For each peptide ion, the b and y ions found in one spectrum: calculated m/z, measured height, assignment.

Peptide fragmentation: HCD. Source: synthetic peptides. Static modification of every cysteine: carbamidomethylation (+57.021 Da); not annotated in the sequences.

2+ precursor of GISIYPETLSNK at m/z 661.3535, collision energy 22
147.113: 10 y1
171.113: 240 b2
258.145: 290 b3
261.156: 20 y2
348.188: 70 y3
371.229: 240 b4
394.711: 80 y7++
461.272: 30 y4
476.243: 260 y8++
532.785: 30 y9++
534.292: 200 b5
562.320: 30 y5
576.301: 200 y10++
691.362: 20 y6
788.415: 1000 y7
951.478: 610 y8
1064.562: 90 y9
1151.594: 180 y10

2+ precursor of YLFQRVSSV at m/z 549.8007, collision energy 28
118.086: 30 y1
205.118: 90 y2
277.155: 250 b2
292.150: 20 y3
411.727: 60 y7++
424.223: 10 b3
468.269: 20 y8++
547.320: 80 y5
675.378: 190 y6
708.383: 40 b5
807.451: 50 b6
822.447: 1000 y7
894.483: 80 b7
935.531: 130 y8
981.515: 40 b8

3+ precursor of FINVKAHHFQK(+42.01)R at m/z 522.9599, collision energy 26
261.160: 80 b2
375.203: 50 b3
379.209: 110 y5++
447.738: 30 y6++
473.283: 30 y3
474.271: 80 b4
483.257: 50 y7++
547.304: 160 y8++
547.798: 60 b9++
596.839: 140 y9++
620.352: 80 y4
653.860: 1000 y10++
710.402: 100 y11++
757.410: 40 y5
810.462: 40 b7
894.469: 20 y6
965.506: 20 y7

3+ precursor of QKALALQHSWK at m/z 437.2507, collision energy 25
110.071: 118 imm H
147.113: 235 y1
279.145: 235 y4++
333.192: 118 y2
343.174: 118 y5++
399.716: 235 y6++
420.224: 412 y3
435.235: 588 y7++
491.777: 353 y8++
527.296: 1000 y9++
557.283: 706 y4
582.320: 118 b10++
591.343: 118 y10++
625.403: 59 b6
685.342: 294 y5
798.426: 118 y6
869.463: 118 y7

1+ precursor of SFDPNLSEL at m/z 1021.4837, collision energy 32
235.108: 160 b2
261.145: 60 y2
348.177: 70 y3
350.135: 510 b3
447.187: 90 b4
461.261: 90 y4
561.230: 350 b5
575.304: 30 y5
672.356: 920 y6
674.314: 1000 b6
761.346: 290 b7
787.383: 60 y7
890.389: 140 b8

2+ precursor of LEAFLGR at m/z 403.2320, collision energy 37
175.119: 430 y1
232.140: 230 y2
243.134: 380 b2
314.171: 40 b3
345.224: 280 y3
492.293: 280 y4
563.330: 1000 y5
692.373: 330 y6

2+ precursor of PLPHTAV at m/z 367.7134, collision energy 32
118.086: 388 y1
189.123: 269 y2
211.144: 746 b2
223.132: 970 b4++
273.655: 627 b5++
309.174: 104 b6++
427.230: 627 y4
445.256: 567 b4
524.283: 1000 y5
637.367: 134 y6

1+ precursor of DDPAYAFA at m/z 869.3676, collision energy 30
231.061: 50 b2
237.123: 310 y2
328.114: 560 b3
399.151: 1000 b4
471.224: 60 y4
562.214: 540 b5
633.251: 720 b6
639.314: 110 y6
780.320: 90 b7

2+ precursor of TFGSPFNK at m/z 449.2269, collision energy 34
147.113: 200 y1
249.123: 200 b2
253.142: 20 y4++
261.156: 540 y2
306.145: 60 b3
398.703: 10 y7++
408.224: 130 y3
505.277: 960 y4
592.309: 160 y5
649.330: 1000 y6
796.399: 130 y7